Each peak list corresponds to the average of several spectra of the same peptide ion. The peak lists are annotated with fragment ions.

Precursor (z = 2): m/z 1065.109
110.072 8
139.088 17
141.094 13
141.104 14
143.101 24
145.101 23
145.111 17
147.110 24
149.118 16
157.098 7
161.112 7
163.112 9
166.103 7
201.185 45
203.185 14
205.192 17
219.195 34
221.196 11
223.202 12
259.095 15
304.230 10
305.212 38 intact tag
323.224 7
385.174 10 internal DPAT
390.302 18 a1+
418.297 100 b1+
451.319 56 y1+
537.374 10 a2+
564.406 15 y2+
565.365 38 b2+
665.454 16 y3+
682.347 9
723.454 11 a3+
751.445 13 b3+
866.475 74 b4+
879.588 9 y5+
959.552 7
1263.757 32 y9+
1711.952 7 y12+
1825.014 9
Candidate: (+304.21)-IFWDPATDTLTIK(+304.21)
Probability correct: 99%
PTMs: an iTRAQ 8-plex tag on the N-terminus and an iTRAQ 8-plex tag on K13; Chemical formula: C86[13C]14H157N21[15N]2O27; Intensity explained: 54%; Bond coverage: 8 of 12; From protein: Nucleoid-associated protein YejK (yejK, P33920); Order not shown by the fragments: P5-D8, T9-L10

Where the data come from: Sample organism: Escherichia coli. Frag. method: HCD.